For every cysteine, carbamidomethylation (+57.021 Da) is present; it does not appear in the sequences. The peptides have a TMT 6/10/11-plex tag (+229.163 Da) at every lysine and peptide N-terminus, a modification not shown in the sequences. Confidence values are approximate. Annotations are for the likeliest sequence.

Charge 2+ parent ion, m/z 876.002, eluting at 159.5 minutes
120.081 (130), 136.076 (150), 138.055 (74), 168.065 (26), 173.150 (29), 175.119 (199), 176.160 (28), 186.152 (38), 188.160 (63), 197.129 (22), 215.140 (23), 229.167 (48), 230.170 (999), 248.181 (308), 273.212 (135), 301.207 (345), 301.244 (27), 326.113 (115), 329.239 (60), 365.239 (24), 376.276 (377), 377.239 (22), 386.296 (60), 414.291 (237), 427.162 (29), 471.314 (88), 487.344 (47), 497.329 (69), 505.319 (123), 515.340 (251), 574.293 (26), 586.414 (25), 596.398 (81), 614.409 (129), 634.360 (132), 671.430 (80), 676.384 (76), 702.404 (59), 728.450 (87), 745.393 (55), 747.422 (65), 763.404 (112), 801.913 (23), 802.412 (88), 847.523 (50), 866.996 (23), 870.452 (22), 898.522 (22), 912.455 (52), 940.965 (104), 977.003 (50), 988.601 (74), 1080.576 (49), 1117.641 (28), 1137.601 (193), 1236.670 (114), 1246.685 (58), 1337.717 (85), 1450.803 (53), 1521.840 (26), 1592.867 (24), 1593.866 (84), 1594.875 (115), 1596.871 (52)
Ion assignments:
| m/z | ion |
|---|---|
| 120.081 | Imm-F |
| 197.129 | internal-LT-H2O |
| 215.140 | internal-LT |
| 230.170 | intact tag |
| 273.212 | a1 |
| 301.207 | b1 |
| 376.276 | y1 |
| 386.296 | a2 |
| 414.291 | b2 |
| 487.344 | a3 |
| 497.329 | b3-H2O |
| 505.319 | y2 |
| 515.340 | b3 |
| 586.414 | a4 |
| 596.398 | b4-H2O |
| 614.409 | b4 |
| 634.360 | y3 |
| 671.430 | b5 |
| 728.450 | b6 |
| 745.393 | y4-H2O |
| 763.404 | y4 |
| 866.996 | p-H2O²⁺ |
| 988.601 | b8 |
| 1080.576 | y7 |
| 1117.641 | b9 |
| 1137.601 | y8 |
| 1236.670 | y9 |
| 1246.685 | b10 |
| 1337.717 | y10 |
| 1450.803 | y11 |
Putative IDs:
- ALTVGGFIEEEK (99%)
Modified residues: only the fixed ones
Cleavages seen: 10 of 11
Neutral mass: 1749.989 Da
Residues whose order the peaks leave open: F7-I8

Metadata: The biological source of the sample is Homo sapiens. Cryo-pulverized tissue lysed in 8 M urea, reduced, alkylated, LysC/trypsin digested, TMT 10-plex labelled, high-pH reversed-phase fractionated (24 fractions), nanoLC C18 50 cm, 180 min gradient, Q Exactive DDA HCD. The sample: material: lung tissue; clinical group: never-smoker lung adenocarcinoma without EGFR or ALK alteration; extract: tryptic peptides, high-pH reversed-phase fraction, global proteome; fraction: 18. For digestion, trypsin was used. Fragment spectra were generated by HCD and measured on Q Exactive.